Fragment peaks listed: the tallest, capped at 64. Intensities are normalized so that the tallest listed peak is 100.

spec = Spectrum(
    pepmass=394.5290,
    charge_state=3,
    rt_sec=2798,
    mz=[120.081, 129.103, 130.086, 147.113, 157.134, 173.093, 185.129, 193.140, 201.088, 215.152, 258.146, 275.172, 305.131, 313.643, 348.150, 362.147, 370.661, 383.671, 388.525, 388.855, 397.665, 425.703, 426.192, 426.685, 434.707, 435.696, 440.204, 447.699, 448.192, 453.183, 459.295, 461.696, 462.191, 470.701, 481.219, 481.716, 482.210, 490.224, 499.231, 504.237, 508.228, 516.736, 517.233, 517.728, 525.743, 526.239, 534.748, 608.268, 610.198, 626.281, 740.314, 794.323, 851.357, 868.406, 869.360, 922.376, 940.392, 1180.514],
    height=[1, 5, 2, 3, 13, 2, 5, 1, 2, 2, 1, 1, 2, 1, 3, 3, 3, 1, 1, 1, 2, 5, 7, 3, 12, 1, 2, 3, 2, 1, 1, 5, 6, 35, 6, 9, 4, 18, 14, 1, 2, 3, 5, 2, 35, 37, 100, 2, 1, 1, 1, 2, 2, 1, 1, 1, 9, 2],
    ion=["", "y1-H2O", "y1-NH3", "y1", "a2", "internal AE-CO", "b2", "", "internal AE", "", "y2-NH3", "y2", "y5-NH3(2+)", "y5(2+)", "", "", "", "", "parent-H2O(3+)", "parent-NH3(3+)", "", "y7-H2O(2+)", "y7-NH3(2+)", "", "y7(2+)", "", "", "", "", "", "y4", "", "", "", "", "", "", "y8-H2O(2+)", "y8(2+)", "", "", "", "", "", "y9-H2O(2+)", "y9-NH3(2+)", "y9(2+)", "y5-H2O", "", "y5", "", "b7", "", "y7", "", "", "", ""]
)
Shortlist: {"LAELEEALQK with a calcium ion in place of two protons (+37.947 Da) (unlocalised)": "good, 90%"}
Source protein: Keratin, type II cytoskeletal 5 (KRT5, P13647) | Position in protein: 432-441 | Protein's organism: Homo sapiens | Measured neutral mass: 1180.565 Da

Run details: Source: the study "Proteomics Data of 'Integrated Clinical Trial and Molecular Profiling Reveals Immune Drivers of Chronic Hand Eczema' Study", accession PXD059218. Derived from Homo sapiens. Recorded for this sample: material: skin. Digestion enzyme: trypsin. Fragment spectra were generated by HCD and measured on Orbitrap Exploris 480.